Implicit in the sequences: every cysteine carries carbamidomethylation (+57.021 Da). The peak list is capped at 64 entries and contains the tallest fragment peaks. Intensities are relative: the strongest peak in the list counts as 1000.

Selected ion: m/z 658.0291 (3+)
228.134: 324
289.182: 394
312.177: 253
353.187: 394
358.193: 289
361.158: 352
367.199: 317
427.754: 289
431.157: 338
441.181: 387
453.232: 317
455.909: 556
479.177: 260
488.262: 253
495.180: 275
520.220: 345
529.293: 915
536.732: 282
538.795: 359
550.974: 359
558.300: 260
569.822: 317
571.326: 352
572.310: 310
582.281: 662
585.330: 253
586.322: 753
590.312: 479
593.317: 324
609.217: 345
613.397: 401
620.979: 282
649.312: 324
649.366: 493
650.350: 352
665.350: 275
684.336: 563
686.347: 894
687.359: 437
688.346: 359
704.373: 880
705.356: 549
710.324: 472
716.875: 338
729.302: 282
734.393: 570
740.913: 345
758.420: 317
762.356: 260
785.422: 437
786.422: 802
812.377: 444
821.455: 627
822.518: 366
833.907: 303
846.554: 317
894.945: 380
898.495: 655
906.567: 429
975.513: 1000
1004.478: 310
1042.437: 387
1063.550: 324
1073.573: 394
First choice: MLVNIDVLVTGLNNTLDK
How sure: highly likely
Modified residues: none
Formula: C86H150N22O28S
Calculated monoisotopic mass: 1971.0711 Da
Mass error: -2.8 ppm
Intensity explained: 18%
Measured neutral mass: 1971.065 Da
Assigned peaks:
590.312 → y5
975.513 → y9
488.262 → y9 2+
571.326 → b5
686.347 → b6
785.422 → b7
898.495 → b8
358.193 → y3-NH3
572.310 → y5-H2O
585.330 → y11-H2O 2+

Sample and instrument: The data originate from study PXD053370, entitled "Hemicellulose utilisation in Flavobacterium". The sample was prepared from Flavobacterium sp. F52. Protease used: trypsin. MS/MS acquired on Orbitrap Fusion.